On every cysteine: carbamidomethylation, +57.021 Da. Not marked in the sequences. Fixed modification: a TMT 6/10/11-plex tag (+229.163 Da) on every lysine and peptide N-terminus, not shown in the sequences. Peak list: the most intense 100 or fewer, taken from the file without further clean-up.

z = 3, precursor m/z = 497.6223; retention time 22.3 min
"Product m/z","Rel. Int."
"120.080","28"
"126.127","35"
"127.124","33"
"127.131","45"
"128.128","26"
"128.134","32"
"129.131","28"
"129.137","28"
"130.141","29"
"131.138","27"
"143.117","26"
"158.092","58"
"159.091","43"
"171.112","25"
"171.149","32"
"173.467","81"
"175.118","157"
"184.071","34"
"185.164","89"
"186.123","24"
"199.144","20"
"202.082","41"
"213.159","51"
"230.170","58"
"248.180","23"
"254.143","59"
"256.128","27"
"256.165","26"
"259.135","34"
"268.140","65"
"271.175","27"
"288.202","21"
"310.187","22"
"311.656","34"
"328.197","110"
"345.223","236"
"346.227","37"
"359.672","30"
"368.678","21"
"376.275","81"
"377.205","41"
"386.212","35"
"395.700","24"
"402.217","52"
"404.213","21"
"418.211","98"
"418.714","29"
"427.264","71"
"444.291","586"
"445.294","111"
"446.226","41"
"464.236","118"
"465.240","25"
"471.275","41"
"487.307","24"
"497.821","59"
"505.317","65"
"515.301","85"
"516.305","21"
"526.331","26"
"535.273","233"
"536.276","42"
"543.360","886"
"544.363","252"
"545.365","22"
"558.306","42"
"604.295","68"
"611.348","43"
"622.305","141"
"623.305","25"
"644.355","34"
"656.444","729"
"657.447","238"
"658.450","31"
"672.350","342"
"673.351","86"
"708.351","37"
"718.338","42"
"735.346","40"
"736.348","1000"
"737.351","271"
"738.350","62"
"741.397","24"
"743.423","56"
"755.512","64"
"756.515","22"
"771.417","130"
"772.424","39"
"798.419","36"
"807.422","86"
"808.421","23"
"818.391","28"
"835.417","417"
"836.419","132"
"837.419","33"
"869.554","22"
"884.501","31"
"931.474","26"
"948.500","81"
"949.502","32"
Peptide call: M(+15.99)SASNVLVVGLR
Assignment confidence: 99%
Mods: oxidation on M1
Precursor error: -2.6 ppm
Share of listed intensity explained: 86%
Bond coverage: 11 of 11
From protein: peptidylprolyl isomerase (CTHT_0030680, G0S447)
Taxon: Chaetomium thermophilum
Neutral mass: 1489.845 Da
Fragment annotation:
175.118  y1
288.202  y2
345.223  y3
444.291  y4
543.360  y5
656.444  y6
755.512  y7
869.554  y8
377.205  b1
464.236  b2
535.273  b3
622.305  b4
736.348  b5
835.417  b6
948.500  b7
158.092  y1-NH3
271.175  y2-NH3
328.197  y3-NH3
427.264  y4-NH3
526.331  y5-NH3
446.226  b2-H2O
471.275  b3-CH4SO
558.306  b4-CH4SO
604.295  b4-H2O
672.350  b5-CH4SO
718.338  b5-H2O
771.417  b6-CH4SO
818.391  b6-NH3
884.501  b7-CH4SO
931.474  b7-NH3
708.351  a5
807.422  a6
143.117  int(GL-CO)
171.112  int(GL)
171.149  int(VV-CO)
184.071  int(SN-H2O)
185.164  int(VL-CO)
199.144  int(VV)
202.082  int(SN)
213.159  int(VL)
256.165  int(VVG)
230.170  intact tag
126.127  reporter ion
127.124  reporter ion
127.131  reporter ion
128.128  reporter ion
128.134  reporter ion
129.131  reporter ion
129.137  reporter ion
130.141  reporter ion
131.138  reporter ion
346.227  y3 M+1
445.294  y4 M+1
465.240  b2 M+1
536.276  b3 M+1
544.363  y5 M+1
545.365  y5 M+2
623.305  b4 M+1
657.447  y6 M+1
658.450  y6 M+2
673.351  b5-CH4SO M+1
737.351  b5 M+1
738.350  b5 M+2
756.515  y7 M+1
772.424  b6-CH4SO M+1
808.421  a6 M+1
836.419  b6 M+1
837.419  b6 M+2
949.502  b7 M+1

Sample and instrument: In terms of species, the sample is from Thermochaetoides thermophila. Proteins were proteolysed with trypsin. Peptides were fragmented with HCD and the spectra were recorded on Q Exactive Plus.